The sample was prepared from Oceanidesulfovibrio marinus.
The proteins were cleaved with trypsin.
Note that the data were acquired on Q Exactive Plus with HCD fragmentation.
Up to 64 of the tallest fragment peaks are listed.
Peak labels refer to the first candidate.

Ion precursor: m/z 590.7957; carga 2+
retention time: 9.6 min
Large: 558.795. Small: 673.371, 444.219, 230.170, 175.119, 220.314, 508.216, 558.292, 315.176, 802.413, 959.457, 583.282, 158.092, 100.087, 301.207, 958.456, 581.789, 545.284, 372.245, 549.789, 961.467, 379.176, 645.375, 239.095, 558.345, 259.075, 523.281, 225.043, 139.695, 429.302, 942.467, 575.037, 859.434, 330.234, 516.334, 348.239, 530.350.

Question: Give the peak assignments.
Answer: {"175.119": "y(1) +R", "379.176": "y(3) +GM[Oxidation]", "508.216": "y(4) +E", "301.207": "b(1) +[TMT6plex]-A", "372.245": "b(2) +A", "558.345": "b(4) +SV", "673.371": "b(5) +D", "802.413": "b(6) +E", "859.434": "b(7) +G", "158.092": "y(1)-NH3", "315.176": "y(3)-CH4SO", "444.219": "y(4)-CH4SO", "942.467": "b(8)-CH4SO", "530.350": "a(4)", "645.375": "a(5)", "558.795": "precursor-CH4SO 2+", "581.789": "precursor-H2O 2+", "230.170": "cleaved tag"}

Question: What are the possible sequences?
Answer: [TMT6plex]-AASVDEGM[Oxidation]R
Certainty: high

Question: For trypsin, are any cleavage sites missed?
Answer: There are none.

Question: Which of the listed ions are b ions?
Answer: b1, b2, b4, b5, b6 and b7.

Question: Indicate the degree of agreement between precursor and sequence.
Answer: Against the calculated m/z of 590.7951, the error is +1.0 ppm.